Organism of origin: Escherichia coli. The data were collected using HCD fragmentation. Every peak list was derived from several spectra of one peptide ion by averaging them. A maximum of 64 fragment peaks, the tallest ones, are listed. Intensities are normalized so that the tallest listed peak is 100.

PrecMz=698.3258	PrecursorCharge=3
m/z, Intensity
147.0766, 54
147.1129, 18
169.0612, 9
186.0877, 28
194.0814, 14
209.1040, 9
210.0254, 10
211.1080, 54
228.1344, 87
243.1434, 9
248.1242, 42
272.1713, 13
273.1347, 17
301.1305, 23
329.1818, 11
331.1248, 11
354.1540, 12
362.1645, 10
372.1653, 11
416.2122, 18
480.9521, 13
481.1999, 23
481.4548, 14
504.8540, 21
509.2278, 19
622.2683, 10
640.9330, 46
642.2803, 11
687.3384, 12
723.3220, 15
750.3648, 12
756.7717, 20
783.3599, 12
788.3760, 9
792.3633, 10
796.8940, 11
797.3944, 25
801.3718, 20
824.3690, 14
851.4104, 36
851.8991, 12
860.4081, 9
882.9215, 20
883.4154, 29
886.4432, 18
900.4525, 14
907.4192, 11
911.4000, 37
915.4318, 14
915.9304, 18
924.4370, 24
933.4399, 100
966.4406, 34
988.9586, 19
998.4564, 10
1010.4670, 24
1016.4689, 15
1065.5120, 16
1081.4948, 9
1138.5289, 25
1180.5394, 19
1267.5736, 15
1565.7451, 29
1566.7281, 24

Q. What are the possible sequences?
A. VQTGDGI(me)NNDVDTKTDGTTQ
Conf.: 0.99
Other possibilities: none

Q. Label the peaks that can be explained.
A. {"147.08": "y1", "211.11": "b2-NH3", "228.13": "b2", "248.12": "y2", "329.18": "b3", "331.12": "internal TGDG", "622.27": "y6", "750.36": "y7", "788.38": "y15-NH3(2+)", "851.41": "y8", "933.44": "y18(2+)", "966.44": "y9", "1010.47": "b10-H2O", "1065.51": "y10", "1180.54": "y11"}

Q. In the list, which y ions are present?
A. y1, y2, y6, y7, y8, y9, y10, y11 and y18.